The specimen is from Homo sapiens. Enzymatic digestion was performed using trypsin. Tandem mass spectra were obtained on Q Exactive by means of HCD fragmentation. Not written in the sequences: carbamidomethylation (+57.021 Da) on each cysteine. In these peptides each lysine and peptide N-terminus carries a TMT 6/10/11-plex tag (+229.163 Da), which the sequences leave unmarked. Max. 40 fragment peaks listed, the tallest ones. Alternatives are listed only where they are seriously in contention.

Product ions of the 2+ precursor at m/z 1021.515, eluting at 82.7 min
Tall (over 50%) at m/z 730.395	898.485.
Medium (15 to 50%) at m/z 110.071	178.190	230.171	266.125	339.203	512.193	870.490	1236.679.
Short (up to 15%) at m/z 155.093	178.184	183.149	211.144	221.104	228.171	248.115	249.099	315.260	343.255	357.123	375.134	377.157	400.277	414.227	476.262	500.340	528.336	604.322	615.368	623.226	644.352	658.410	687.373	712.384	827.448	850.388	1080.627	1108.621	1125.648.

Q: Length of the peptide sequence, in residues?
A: Number of residues: 16.

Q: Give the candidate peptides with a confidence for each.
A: LGQSDPAPLQHQMDIY (confidence 99%)

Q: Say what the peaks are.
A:
- 850.388: y15(2+)
- 343.255: b1
- 400.277: b2
- 528.336: b3
- 615.368: b4
- 730.395: b5
- 827.448: b6
- 898.485: b7
- 1108.621: b9
- 1236.679: b10
- 687.373: b11(2+)
- 712.384: b5-H2O
- 315.260: a1
- 500.340: a3
- 870.490: a7
- 1080.627: a9
- 183.149: internal-PL-CO
- 211.144: internal-PL
- 266.125: internal-QH
- 339.203: internal-PLQ
- 375.134: internal-QMD
- 476.262: internal-PLQH
- 512.193: internal-HQMD
- 604.322: internal-PLQHQ
- 644.352: internal-PAPLQH
- 110.071: imm H
- 230.171: tag ion